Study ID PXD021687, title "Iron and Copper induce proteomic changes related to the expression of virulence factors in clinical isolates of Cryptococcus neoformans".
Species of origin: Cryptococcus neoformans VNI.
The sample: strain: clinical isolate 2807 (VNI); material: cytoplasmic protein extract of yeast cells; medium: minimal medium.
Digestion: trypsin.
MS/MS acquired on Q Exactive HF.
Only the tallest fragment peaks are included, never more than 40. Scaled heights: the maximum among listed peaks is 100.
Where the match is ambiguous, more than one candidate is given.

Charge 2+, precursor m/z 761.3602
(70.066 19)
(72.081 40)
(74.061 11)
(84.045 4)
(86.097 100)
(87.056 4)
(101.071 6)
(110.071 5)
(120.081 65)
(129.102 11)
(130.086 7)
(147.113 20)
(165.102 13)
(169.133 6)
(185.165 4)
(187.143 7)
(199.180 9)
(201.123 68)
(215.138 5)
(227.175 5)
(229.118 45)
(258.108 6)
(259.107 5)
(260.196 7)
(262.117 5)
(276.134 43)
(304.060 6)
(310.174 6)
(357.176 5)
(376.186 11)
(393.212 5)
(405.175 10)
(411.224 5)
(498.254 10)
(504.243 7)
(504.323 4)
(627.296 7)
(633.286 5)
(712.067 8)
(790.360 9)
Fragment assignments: y1 147.11, y2 310.17, y3 411.22, y4 498.25, y5 627.30, y6 790.36, b2 229.12, b3 376.19, b4 504.24, b5 633.29, y1-H2O 129.10, y1-NH3 130.09, y3-H2O 393.21, a2 201.12, internal-QE 258.11, internal-FQ 276.13, internal-QEV 357.18, internal-FQE 405.18, imm. V 72.08, imm. T 74.06, imm. E-H2O 84.05, imm. L/I 86.10, imm. Q 101.07, imm. F 120.08
Suggested sequence: DIFQEVYESTYK (99%)
Modified residues: none
Elemental formula: C70H100N14O24
Bond coverage: 10 of 11
Organism: Cryptococcus neoformans
Order not shown by the fragments: D1-I2